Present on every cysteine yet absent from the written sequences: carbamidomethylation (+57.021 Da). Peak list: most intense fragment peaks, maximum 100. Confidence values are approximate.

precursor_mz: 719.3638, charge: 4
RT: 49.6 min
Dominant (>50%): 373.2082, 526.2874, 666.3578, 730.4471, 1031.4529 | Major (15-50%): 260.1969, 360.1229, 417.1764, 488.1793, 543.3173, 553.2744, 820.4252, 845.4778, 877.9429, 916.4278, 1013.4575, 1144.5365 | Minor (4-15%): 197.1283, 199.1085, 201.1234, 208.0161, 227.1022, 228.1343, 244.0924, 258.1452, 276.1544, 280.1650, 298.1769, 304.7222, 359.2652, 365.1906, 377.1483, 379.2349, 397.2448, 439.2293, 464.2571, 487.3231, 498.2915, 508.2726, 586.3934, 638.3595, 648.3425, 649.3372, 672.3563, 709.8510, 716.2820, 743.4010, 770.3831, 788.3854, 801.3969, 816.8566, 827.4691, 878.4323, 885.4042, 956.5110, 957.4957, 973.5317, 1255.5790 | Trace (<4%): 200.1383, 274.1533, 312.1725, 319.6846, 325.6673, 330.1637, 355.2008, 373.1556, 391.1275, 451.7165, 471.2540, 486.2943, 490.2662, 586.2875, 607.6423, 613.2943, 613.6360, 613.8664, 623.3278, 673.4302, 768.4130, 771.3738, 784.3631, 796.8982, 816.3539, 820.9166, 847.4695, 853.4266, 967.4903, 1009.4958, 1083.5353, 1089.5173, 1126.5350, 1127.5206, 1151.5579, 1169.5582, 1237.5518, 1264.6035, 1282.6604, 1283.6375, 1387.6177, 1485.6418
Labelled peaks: 260.20 y2, 359.27 y3, 487.32 y4, 586.39 y5, 673.43 y6, 730.45 y7, 845.48 y8, 973.53 y9, 796.90 y14++, 439.23 b4, 553.27 b5, 666.36 b6, 820.43 b8, 967.49 b9, 1169.56 b11, 1282.66 b12, 770.38 b14++, 820.92 b15++, 877.94 b16++, 827.47 y8-H2O, 956.51 y9-NH3, 788.39 y14-NH3++, 648.34 b6-H2O, 649.34 b6-NH3, 373.21 b7-H2O++, 1151.56 b11-H2O, 638.36 a6, 200.14 int. NI-CO, 201.12 int. TV, 228.13 int. NI, 244.09 int. QD, 258.15 int. KE, 365.19 int. HNI, 391.13 int. M[+15.9949]QD, 417.18 int. PGFD
Ranked matches:
  TTVHNIPGFDSIKETNM[+15.9949]QDGSVQVIK (firm)
Formula: C123H200N34O43S | Calculated mass: 2873.4229 Da | Precursor mass error: +1.1 ppm | Cleavages seen: 18 of 25 | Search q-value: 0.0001 | From protein: Protein kintoun (DNAAF2, Q9NVR5) | Protein positions: 793-818 | Measured neutral mass: 2873.426 Da | Residues whose order the peaks leave open: T1-H4, P7-G8, D10-S11, K13-E14, I25-K26

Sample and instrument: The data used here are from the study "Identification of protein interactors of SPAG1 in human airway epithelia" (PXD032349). Species of origin: Homo sapiens. SPAG1 immunoprecipitates were run briefly into SDS-PAGE, reduced, alkylated and digested with trypsin in gel, then desalted on C18. They were analysed by nanoLC (C18, 120 min) on a Q Exactive HF with data-dependent top-15 HCD. Enzyme: trypsin. Fragmentation: HCD; instrument: Q Exactive HF.